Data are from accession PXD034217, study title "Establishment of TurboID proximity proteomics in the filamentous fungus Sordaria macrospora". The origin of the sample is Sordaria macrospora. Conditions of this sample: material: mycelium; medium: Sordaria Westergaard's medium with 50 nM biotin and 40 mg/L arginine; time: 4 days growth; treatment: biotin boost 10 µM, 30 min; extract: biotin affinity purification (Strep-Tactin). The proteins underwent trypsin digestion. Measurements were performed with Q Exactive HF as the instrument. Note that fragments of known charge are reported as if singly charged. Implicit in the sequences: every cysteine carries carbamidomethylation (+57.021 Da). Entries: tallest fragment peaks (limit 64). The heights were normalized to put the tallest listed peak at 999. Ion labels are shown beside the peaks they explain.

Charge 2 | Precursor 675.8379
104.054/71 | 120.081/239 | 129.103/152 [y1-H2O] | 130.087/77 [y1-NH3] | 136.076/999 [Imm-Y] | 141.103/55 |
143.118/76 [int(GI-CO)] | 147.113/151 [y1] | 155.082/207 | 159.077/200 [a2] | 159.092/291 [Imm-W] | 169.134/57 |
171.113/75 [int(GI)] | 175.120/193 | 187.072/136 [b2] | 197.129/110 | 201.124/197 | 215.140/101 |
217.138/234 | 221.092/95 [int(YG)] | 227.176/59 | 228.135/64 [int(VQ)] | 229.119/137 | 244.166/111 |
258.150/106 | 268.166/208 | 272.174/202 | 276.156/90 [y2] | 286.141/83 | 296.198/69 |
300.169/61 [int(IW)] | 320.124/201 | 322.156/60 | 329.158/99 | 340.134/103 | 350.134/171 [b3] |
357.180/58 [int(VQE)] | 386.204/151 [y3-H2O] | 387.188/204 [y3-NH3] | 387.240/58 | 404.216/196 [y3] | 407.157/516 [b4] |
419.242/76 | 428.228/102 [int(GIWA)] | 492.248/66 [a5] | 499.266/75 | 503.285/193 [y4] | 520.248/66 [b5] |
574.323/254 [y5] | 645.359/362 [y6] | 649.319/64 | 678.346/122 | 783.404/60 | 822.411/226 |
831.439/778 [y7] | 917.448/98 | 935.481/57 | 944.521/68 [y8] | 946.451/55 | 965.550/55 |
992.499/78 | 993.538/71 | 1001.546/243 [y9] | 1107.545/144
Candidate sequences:
#1 DAYGIWAAVQEK (confidence 0.99)
Mass error: -0.2 ppm; Explained intensity: 59%; Species: Sordaria macrospora